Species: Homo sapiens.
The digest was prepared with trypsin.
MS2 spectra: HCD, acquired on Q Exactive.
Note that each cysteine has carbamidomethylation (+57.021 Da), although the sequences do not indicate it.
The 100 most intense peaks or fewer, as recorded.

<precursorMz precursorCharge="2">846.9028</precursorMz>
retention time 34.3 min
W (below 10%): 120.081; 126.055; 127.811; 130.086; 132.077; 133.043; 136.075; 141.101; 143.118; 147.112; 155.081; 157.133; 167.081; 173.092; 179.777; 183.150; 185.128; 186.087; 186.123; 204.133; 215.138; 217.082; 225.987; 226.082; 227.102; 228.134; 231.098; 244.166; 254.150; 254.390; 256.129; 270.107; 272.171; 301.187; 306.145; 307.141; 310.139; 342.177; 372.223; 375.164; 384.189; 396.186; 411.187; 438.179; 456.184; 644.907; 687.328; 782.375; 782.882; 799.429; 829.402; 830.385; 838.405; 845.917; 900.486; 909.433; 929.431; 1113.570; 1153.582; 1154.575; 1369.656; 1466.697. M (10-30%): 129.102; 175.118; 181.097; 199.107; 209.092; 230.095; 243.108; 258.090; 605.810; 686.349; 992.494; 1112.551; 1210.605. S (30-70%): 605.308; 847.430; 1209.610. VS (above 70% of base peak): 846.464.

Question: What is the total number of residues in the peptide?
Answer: Length: 17 residues.

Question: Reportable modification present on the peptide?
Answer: No, none to report.

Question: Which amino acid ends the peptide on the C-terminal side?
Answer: Lysine, symbol K.

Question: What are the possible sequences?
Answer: EPPCPPDTLGGAEAGPK
Confidence: 0.99

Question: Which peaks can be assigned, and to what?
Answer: 129.102: y1-H2O, 130.086: y1-NH3, 133.043: Imm-C(cam), 147.112: y1, 155.081: int. GP, 186.087: int. GGA, 199.107: a2, 209.092: b2-H2O, 215.138: int. TL, 217.082: int. DT, 227.102: b2, 228.134: int. LGG, 230.095: int. PC-CO, 231.098: int. PC-CO isotope, 244.166: y2, 258.090: int. PC, 301.187: y3, 306.145: b3-H2O, 310.139: int. PPD, 372.223: y4, 411.187: int. PPDT, 605.308: y13^2+, 605.810: y13^2+ isotope, 686.349: y8, 782.375: y16^2+, 782.882: y16^2+ isotope, 799.429: y9, 900.486: y10, 1112.551: y12, 1209.610: y13, 1210.605: y13 isotope, 1466.697: y15

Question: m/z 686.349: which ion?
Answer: m/z 686.349 is assigned as y8, that is, the last 8 residues (GGAEAGPK), charge 1+.